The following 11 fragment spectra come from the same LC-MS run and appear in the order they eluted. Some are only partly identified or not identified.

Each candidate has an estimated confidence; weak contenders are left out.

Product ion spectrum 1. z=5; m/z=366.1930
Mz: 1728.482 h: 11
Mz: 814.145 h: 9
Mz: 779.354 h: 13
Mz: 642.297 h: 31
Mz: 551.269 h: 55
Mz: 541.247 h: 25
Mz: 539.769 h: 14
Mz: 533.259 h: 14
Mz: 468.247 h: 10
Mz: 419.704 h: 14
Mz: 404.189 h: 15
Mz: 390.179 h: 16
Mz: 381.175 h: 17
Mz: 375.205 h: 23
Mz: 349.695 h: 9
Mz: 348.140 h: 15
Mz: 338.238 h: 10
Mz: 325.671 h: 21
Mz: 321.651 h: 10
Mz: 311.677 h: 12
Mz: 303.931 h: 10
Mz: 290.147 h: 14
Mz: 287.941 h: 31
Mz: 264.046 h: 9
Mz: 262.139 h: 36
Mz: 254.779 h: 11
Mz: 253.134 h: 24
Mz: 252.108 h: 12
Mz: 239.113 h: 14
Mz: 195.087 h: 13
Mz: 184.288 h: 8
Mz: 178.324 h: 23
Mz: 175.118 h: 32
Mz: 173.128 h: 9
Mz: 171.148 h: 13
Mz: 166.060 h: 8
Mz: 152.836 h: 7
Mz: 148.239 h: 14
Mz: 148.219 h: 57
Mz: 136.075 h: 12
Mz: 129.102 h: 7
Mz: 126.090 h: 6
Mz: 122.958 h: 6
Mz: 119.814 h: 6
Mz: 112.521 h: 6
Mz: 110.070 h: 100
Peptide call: ERQHVVVSLHTHNDR
Reliability: 99%
Modified residues: none | Bond coverage: 10 of 14
Fragment annotation:
y1	175.118
y2	290.147
y3	404.189
y4	541.247
y5	642.297
y5^2	321.651
y6	779.354
y6^2	390.179
y9^2	539.769
b4	551.269
b5^2	325.671
b6^2	375.205
b8^2	468.247
y6-H2O^2	381.175
b4-H2O	533.259
int HT	239.113
int HN	252.108
immonium H	110.070

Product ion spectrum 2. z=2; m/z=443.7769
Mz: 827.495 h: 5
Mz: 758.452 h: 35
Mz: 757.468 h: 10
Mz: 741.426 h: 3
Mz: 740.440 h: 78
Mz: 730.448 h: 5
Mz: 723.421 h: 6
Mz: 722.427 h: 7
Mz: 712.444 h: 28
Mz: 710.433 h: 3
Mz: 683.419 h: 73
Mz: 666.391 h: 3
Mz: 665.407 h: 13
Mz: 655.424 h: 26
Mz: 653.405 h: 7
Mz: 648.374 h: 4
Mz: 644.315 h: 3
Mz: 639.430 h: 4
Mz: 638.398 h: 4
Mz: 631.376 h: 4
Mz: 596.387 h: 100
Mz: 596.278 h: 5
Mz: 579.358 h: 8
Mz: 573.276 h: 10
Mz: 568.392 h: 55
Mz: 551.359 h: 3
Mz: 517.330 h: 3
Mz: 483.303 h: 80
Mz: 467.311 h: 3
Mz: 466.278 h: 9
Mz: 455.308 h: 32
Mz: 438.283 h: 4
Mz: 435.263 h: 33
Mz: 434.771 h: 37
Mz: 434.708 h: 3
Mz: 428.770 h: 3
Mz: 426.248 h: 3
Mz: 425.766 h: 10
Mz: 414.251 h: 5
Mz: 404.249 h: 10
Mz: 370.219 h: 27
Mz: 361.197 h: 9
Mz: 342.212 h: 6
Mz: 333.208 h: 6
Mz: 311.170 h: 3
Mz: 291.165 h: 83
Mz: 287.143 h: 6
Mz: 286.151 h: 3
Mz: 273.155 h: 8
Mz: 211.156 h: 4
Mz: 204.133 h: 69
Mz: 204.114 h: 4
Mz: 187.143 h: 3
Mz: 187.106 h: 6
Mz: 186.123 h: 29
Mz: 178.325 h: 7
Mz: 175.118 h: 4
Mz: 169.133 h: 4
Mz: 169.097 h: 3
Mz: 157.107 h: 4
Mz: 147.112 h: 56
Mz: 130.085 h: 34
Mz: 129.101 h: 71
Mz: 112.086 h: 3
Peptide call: RVNLLSGK
Reliability: 99%
Modified residues: none | Bond coverage: 7 of 7
Fragment annotation:
y1	147.112
y2	204.133
y3	291.165
y4	404.249
y5	517.330
y6	631.376
y7	730.448
b3	370.219
b4	483.303
b5	596.387
b6	683.419
b6^2	342.212
b7	740.440
y1-H2O	129.101
y1-NH3	130.085
y2-H2O	186.123
y2-NH3	187.106
y3-H2O	273.155
b4-NH3	466.278
b5-NH3	579.358
b6-H2O	665.407
b6-NH3	666.391
b6-H2O^2	333.208
b7-H2O	722.427
a4	455.308
a5	568.392
a6	655.424
a7	712.444
parent-H2O^2	434.771
parent-NH3^2	435.263
immonium R-NH3	112.086

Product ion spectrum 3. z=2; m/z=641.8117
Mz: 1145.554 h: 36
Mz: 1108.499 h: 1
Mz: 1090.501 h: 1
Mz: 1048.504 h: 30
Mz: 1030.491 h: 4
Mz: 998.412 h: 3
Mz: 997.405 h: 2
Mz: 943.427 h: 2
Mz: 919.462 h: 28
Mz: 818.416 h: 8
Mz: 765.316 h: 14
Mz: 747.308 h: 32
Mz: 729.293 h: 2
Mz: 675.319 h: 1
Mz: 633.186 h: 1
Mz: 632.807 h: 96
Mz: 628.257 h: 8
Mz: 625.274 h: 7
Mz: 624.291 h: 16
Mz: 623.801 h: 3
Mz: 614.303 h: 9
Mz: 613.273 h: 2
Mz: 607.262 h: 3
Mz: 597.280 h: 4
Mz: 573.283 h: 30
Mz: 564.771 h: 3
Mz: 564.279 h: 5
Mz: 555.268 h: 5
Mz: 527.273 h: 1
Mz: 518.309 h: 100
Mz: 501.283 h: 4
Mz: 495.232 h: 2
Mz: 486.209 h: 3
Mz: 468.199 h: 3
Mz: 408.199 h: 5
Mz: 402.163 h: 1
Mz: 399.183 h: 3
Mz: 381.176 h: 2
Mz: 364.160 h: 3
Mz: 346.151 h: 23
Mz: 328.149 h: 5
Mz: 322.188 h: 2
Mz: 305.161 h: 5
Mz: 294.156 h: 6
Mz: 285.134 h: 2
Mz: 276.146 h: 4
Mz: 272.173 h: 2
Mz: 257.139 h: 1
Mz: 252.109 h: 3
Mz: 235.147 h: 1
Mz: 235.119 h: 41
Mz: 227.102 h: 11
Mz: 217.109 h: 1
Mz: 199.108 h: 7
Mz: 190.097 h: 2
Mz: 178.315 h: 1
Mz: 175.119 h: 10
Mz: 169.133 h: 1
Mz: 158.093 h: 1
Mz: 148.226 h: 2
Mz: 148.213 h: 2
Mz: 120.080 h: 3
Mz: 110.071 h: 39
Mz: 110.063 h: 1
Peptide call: HPETANDPVFR
Reliability: 99%
Modified residues: none | Bond coverage: 7 of 10
Fragment annotation:
y1	175.119
y2	322.188
y4	518.309
y7	818.416
y8	919.462
y9	1048.504
y10	1145.554
y10^2	573.283
b2	235.119
b3	364.160
b7	765.316
b10	1108.499
y1-NH3	158.093
y2-NH3	305.161
y4-NH3	501.283
y9-H2O	1030.491
y10-H2O^2	564.279
y10-NH3^2	564.771
b2-H2O	217.109
b3-H2O	346.151
b7-H2O	747.308
b9-H2O	943.427
b10-H2O	1090.501
parent-H2O^2	632.807
int PE-CO	199.108
int PE	227.102
int PET	328.149
int TAND	402.163
int PETAND	628.257
immonium H	110.071
immonium F	120.080

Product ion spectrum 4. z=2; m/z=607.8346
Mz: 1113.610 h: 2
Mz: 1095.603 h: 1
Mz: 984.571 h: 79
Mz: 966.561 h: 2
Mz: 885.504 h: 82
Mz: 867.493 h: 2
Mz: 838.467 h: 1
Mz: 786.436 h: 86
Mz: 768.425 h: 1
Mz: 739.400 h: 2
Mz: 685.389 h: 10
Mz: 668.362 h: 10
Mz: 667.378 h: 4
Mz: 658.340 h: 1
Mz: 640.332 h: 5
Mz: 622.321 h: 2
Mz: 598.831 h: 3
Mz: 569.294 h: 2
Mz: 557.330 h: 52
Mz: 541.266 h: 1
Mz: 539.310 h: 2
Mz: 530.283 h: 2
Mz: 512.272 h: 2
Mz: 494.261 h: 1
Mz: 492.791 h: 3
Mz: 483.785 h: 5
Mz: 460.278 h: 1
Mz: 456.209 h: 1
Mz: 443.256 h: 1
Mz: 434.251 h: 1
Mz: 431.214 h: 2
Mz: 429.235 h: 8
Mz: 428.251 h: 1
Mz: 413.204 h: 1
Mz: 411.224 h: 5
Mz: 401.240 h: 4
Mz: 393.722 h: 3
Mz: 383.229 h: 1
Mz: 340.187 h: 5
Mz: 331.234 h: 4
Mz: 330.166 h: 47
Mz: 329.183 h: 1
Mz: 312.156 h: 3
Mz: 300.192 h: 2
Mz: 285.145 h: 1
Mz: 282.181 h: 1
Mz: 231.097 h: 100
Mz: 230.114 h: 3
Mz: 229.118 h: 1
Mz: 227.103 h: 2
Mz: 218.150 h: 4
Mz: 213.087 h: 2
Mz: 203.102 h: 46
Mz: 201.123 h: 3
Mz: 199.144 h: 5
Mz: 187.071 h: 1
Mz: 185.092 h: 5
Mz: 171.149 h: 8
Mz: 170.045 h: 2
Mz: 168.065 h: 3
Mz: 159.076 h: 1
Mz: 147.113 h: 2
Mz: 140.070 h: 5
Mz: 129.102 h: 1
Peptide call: TEVVTQPELAK
Reliability: 99%
Modified residues: none | Bond coverage: 10 of 10
Fragment annotation:
y1	147.113
y2	218.150
y3	331.234
y4	460.278
y5	557.330
y6	685.389
y7	786.436
y7^2	393.722
y8	885.504
y8^2	443.256
y9	984.571
y9^2	492.791
y10	1113.610
b2	231.097
b3	330.166
b4	429.235
b5	530.283
b6	658.340
y1-H2O	129.102
y2-NH3	201.123
y6-H2O	667.378
y6-NH3	668.362
y7-H2O	768.425
y8-H2O	867.493
y8-H2O^2	434.251
y9-H2O	966.561
y9-H2O^2	483.785
y10-H2O	1095.603
b2-H2O	213.087
b3-H2O	312.156
b4-H2O	411.224
b5-H2O	512.272
b6-H2O	640.332
a2	203.102
a4	401.240
parent-H2O^2	598.831
int VV-CO	171.149
int VV	199.144
int PE	227.103
int EV	229.118
int TQ	230.114
int VVT-H2O	282.181
int VVT	300.192
int VTQ	329.183
int PEL	340.187
int VVTQ	428.251
int TQPE	456.209

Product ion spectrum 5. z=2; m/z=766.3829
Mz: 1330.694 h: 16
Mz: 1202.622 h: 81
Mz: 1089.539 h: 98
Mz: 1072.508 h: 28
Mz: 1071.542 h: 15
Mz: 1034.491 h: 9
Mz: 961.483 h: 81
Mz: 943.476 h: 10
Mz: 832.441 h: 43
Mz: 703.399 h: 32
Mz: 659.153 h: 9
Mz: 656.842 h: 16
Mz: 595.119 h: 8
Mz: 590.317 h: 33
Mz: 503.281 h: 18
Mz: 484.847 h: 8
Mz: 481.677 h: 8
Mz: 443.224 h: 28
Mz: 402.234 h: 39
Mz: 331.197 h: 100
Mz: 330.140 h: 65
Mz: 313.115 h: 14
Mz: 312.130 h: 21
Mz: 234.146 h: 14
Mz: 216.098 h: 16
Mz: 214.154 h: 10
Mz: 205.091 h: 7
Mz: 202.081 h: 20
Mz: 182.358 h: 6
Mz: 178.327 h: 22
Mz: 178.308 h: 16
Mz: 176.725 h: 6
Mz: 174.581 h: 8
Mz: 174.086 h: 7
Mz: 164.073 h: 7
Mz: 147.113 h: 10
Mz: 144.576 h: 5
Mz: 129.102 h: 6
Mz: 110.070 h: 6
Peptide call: NSQLQEELSTAPSK
Reliability: 99%
Modified residues: none | Bond coverage: 12 of 13 | Source protein: Nuclear distribution protein PAC1 (FGENESH: predicted gene_7.114, A0A0K3CG06) | Position in protein: 75-88
Fragment annotation:
y1	147.113
y2	234.146
y3	331.197
y4	402.234
y5	503.281
y6	590.317
y7	703.399
y8	832.441
y9	961.483
y10	1089.539
y11	1202.622
y12	1330.694
b2	202.081
b3	330.140
b4	443.224
y1-H2O	129.102
y9-H2O	943.476
y10-NH3	1072.508
y12-H2O^2	656.842
b3-H2O	312.130
b3-NH3	313.115
a2	174.086
int SQ	216.098

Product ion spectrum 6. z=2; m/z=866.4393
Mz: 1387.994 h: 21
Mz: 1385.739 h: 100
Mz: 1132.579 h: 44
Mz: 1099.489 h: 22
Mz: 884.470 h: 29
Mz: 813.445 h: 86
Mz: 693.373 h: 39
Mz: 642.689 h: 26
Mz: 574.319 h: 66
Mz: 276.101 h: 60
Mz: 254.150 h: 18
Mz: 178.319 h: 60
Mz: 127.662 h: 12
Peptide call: GM(ox)AAPGVTFAPAAPGTATK
Reliability: 90%
Modified residues: oxidation on M2 | Bond coverage: 4 of 18
Fragment annotation:
y6	574.319
y9	813.445
y15	1385.739
y15^2	693.373
b3	276.101
int PGV	254.150

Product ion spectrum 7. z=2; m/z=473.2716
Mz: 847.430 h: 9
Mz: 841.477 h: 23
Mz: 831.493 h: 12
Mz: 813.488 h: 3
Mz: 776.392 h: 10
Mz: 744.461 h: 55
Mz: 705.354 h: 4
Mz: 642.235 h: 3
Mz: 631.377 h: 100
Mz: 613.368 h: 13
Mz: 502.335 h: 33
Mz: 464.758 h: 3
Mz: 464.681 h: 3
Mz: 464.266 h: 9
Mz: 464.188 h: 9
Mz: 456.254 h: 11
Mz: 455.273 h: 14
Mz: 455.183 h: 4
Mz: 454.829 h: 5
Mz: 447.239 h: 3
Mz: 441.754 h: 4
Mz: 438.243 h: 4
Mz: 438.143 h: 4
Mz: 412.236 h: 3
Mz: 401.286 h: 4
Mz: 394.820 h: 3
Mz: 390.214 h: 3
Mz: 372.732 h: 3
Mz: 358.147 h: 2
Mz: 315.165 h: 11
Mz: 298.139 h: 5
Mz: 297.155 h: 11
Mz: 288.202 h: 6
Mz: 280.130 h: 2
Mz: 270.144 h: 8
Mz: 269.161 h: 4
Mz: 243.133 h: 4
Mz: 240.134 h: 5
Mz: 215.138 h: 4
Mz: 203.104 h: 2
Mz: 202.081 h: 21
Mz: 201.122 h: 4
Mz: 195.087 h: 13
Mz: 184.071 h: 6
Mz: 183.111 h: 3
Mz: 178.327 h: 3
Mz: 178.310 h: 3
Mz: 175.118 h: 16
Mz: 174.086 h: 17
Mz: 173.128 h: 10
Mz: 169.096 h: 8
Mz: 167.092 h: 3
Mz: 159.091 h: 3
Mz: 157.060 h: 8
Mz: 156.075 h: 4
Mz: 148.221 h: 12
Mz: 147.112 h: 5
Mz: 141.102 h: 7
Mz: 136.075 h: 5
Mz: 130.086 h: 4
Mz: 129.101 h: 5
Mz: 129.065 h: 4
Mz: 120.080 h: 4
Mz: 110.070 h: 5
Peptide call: NSIETLIR
Reliability: 99%
Modified residues: none | Bond coverage: 7 of 7
Fragment annotation:
y1	175.118
y2	288.202
y3	401.286
y4	502.335
y5	631.377
y6	744.461
y6^2	372.732
y7	831.493
b2	202.081
b3	315.165
y5-H2O	613.368
y7-H2O	813.488
b2-H2O	184.071
b3-H2O	297.155
b3-NH3	298.139
a2	174.086
parent-H2O^2	464.266
parent-NH3^2	464.758
int SI-CO	173.128
int SI-H2O	183.111
int SI	201.122
int TL	215.138
int IE	243.133

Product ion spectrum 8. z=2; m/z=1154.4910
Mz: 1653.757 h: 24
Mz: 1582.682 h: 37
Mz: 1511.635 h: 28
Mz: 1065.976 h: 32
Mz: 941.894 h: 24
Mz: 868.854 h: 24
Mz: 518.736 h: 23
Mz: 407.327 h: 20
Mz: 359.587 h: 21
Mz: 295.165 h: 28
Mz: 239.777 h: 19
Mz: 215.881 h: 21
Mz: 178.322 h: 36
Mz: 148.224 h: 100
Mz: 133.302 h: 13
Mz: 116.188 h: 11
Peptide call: ATSADDATHGAAQQADAAGDGMYL
Reliability: 60%
Competing matches: anything else, probability 40%
Fragment annotation:
y2	295.165
b16	1511.635
b17	1582.682
b21^2	941.894

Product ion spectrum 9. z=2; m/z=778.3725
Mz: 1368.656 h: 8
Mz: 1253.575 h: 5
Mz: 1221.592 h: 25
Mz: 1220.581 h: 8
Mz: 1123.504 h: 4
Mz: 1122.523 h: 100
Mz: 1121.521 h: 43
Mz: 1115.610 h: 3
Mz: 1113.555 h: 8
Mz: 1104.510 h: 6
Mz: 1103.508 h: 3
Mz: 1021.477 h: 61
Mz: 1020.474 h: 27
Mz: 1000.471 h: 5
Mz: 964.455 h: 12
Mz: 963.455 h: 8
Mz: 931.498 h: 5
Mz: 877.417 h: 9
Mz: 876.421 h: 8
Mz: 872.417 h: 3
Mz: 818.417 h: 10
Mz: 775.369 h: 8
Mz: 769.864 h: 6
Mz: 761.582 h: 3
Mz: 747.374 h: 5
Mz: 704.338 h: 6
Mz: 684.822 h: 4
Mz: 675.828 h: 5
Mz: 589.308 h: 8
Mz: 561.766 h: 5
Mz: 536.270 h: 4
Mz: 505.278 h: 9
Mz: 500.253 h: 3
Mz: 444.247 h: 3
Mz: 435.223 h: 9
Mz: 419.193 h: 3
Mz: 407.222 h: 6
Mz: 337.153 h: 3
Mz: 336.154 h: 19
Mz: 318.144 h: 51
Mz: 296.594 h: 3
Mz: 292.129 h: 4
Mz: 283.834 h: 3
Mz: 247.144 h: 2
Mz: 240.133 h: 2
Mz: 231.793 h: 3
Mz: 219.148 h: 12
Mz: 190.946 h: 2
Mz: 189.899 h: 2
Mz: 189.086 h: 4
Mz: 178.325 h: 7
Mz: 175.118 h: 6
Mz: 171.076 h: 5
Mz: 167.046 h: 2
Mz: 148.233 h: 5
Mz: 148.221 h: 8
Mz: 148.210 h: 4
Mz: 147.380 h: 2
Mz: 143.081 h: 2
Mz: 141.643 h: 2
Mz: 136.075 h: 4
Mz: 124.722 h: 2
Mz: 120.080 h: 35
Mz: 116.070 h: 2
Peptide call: STFVTGSTADEWVR
Reliability: 99%
Modified residues: none | Bond coverage: 10 of 13
Fragment annotation:
y1	175.118
y4	589.308
y5	704.338
y6	775.369
y7	876.421
y8	963.455
y9	1020.474
y10	1121.521
y11	1220.581
b2	189.086
b3	336.154
b4	435.223
b5	536.270
y10-H2O	1103.508
y12-NH3^2	675.828
b2-H2O	171.076
b3-H2O	318.144
parent-NH3^2	769.864
int FV-CO	219.148
int FV	247.144
immonium F	120.080

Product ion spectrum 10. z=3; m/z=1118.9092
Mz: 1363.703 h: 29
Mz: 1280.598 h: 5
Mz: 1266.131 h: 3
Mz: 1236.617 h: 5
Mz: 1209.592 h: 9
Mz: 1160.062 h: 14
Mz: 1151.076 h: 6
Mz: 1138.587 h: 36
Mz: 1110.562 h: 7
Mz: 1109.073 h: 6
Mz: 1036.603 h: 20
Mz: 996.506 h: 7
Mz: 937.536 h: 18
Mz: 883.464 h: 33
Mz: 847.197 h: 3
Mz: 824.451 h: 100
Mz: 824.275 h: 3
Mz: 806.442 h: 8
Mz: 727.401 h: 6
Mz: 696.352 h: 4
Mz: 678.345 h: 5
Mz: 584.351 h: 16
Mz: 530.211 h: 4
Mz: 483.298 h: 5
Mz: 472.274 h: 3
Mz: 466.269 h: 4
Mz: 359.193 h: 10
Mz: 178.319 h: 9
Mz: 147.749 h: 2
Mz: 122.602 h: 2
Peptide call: RAALATPSDPSAPQPTESDVNNVVLPPGTLPDK
Reliability: 90%
Modified residues: none | Bond coverage: 11 of 32 | Source protein: DASH complex subunit DAD2 (FGENESH: predicted gene_7.156, A0A0K3CHA0) | Position in protein: 98-130
Fragment annotation:
y3	359.193
y4	472.274
y7	727.401
y8	824.451
y9	937.536
y10	1036.603
y21^2	1109.073
b5	483.298
b6	584.351
b9	883.464
b12	1138.587
b14	1363.703
b23^2	1160.062
b24^2	1209.592
b25^2	1266.131
y8-H2O	806.442
int PPGTL	466.269
int PTESD	530.211

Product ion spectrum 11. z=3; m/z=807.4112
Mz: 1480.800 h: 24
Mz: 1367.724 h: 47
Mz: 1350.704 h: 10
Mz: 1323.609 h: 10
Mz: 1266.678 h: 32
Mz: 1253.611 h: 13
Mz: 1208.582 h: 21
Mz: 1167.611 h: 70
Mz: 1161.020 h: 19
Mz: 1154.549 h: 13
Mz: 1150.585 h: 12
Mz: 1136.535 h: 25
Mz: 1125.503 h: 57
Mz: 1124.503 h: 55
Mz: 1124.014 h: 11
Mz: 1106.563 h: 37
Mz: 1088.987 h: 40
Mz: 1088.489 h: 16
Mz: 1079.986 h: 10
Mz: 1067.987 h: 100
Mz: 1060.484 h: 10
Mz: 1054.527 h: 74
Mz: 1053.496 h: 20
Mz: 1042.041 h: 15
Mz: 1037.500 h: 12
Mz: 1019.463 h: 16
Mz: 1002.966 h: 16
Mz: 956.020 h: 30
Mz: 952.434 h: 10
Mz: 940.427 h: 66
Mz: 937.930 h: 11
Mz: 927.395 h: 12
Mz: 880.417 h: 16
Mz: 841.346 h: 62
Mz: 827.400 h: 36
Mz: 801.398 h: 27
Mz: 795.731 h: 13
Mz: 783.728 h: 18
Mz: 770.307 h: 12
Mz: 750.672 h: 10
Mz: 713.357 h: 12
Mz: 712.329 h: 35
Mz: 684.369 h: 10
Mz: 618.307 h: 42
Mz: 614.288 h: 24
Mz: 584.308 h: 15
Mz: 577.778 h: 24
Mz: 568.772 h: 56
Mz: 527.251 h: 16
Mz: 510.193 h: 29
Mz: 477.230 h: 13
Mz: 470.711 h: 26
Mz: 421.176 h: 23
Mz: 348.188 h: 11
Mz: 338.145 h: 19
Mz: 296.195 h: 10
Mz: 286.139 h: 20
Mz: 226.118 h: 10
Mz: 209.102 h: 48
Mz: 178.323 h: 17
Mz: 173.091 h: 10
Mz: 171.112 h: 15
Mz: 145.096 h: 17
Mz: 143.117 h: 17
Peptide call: AHEGDPYAVLTVLNLNVHESNK
Reliability: 99%
Modified residues: none | Bond coverage: 16 of 21 | Source protein: BY PROTMAP: gi|472587423|gb|EMS24922.1| protein bcp1 [Rhodosporidium toruloides NP11] gi|647401355|emb|CDR47529.1| RHTO0S14e04918g1_1 [Rhodosporidium toruloides] (FGENESH: predicted gene_2.700, A0A0K3CAV2) | Position in protein: 113-134
Fragment annotation:
y3	348.188
y4	477.230
y5	614.288
y6	713.357
y7	827.400
y9	1054.527
y10	1167.611
y10^2	584.308
y11	1266.678
y12	1367.724
y12^2	684.369
y13	1480.800
y17^2	956.020
y19^2	1042.041
y20^2	1106.563
y21^3	783.728
b2	209.102
b3	338.145
b5	510.193
b7	770.307
b8	841.346
b8^2	421.176
b9^2	470.711
b10	1053.496
b10^2	527.251
b11	1154.549
b11^2	577.778
b12	1253.611
y9-NH3	1037.500
y10-NH3	1150.585
y12-NH3	1350.704
b11-H2O	1136.535
b11-H2O^2	568.772
b12-H2O^2	618.307
int AV-CO	143.117
int AV	171.112

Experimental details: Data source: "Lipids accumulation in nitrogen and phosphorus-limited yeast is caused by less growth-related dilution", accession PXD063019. Species in the dataset: Yarrowia lipolytica and Rhodotorula toruloides. Recorded for this sample: strain: IFO0880; material: cells; method: label-free data-dependent acquisition, Orbitrap Fusion Lumos. Proteins were proteolysed with trypsin. Acquired with HCD fragmentation.